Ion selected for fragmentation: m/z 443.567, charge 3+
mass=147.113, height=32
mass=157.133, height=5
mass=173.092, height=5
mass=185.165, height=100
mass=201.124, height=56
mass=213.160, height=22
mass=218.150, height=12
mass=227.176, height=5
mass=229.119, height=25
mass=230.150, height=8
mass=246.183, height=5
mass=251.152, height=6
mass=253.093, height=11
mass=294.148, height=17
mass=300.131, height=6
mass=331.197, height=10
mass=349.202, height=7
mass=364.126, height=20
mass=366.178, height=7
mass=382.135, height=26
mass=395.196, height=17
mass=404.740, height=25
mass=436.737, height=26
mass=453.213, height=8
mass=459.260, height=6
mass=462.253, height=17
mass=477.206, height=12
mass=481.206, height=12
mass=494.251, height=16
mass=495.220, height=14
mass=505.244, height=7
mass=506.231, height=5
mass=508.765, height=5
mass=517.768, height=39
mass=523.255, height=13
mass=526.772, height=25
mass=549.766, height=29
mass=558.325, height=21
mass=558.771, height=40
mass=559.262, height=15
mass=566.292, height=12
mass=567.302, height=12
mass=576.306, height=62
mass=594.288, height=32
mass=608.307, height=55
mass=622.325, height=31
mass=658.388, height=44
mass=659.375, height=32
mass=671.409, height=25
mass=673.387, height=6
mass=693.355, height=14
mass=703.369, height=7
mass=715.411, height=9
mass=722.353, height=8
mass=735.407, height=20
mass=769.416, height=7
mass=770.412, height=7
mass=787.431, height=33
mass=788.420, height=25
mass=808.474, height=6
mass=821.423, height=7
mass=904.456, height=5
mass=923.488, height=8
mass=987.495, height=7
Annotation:
147.113  y1
185.165  a2
201.124  int. VE-CO
213.160  b2
229.119  int. VE
230.150  y2-CH4SO
251.152  int. HL
253.093  int. DH
294.148  y2
331.197  y3-CH4SO
364.126  int. EDH-H2O
366.178  int. DHL
382.135  int. EDH
395.196  y3
404.740  y7-CH4SO^2
436.737  y7^2
459.260  y4-CH4SO
462.253  y8-CH4SO^2
481.206  int. VEDH
494.251  y8^2
495.220  int. EDHL
505.244  y4-H2O
506.231  y4-NH3
523.255  y4
526.772  y9-CH4SO^2
549.766  y9-H2O^2
558.325  y5-CH4SO
558.771  y9^2
566.292  a5
576.306  y10-CH4SO^2
594.288  b5
608.307  y10^2
622.325  y5
671.409  y6-CH4SO
735.407  y6
987.495  y8
Possible identities:
#1 IVEDHLVQTM(ox)K - 99%
Modifications: oxidation on M10; Chemical formula: C57H97N15O19S; Calculated mass: 1327.6806 Da; Cleavages seen: 10 of 10; Protein: glutamate dehydrogenase [NAD(P)(+)] (RvY_13295-1, A0A1D1VP89); Protein positions: 95-105; Species: Ramazzottius varieornatus; Observed mass: 1327.679 Da; Residues the ladder does not order: none

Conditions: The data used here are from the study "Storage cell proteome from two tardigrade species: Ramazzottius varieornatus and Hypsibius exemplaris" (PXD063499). The study covers Ramazzottius varieornatus and Hypsibius exemplaris. enzyme=trypsin. The fragmentation method was HCD, and the measurements were made on Orbitrap Exploris 480.